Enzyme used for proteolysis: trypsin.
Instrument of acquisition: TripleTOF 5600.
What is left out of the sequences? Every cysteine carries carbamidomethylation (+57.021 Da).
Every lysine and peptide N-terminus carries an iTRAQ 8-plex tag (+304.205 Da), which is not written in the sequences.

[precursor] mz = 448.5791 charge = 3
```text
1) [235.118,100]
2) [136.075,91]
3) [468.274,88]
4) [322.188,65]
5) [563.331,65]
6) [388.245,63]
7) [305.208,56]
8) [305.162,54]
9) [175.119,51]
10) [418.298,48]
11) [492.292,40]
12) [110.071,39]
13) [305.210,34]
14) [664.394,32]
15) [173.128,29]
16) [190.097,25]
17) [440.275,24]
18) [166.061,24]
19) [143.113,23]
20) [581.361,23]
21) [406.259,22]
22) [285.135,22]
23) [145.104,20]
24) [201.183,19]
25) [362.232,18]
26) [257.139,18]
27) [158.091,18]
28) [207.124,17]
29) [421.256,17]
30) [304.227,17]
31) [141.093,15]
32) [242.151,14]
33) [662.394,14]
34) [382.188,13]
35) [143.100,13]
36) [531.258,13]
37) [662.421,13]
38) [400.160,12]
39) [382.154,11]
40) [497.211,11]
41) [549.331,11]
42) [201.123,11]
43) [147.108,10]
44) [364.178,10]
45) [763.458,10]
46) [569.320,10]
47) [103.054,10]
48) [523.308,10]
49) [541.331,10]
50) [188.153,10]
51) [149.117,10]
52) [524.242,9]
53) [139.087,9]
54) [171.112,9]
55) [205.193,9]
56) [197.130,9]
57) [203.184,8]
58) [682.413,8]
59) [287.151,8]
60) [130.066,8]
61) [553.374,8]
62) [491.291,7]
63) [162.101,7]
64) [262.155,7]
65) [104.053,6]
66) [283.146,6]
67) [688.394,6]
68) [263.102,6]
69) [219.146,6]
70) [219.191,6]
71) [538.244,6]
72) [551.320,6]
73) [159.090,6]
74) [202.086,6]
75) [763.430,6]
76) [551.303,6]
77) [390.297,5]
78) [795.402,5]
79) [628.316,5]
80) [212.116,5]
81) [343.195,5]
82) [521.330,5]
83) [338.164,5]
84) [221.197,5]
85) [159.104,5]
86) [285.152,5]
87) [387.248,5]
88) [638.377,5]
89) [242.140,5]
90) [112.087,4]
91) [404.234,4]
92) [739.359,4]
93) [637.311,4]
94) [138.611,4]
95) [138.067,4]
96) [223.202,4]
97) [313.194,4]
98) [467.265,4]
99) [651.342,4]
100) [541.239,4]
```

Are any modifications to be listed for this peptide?
Negative.

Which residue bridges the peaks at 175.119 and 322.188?
A difference of 147.069 is observed; it matches phenylalanine (F), residue mass 147.068.

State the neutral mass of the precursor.
That works out to 1342.715 Da: (m/z − 1.00728) × 3.

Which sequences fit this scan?
LMASLSDFR
Probability correct: 0.95

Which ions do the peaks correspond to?
Imm-M = 104.053 | Imm-R-NH3 = 112.087 | y1-NH3 = 158.091 | y1 = 175.119 | y2-NH3 = 305.162 | y2 = 322.188 | a1 = 390.297 | b1 = 418.298 | y4 = 524.242 | b2 = 549.331 | y7 = 795.402

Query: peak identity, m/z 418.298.
mz=418.298; ion=b1; description=the first residue (L), charge 1+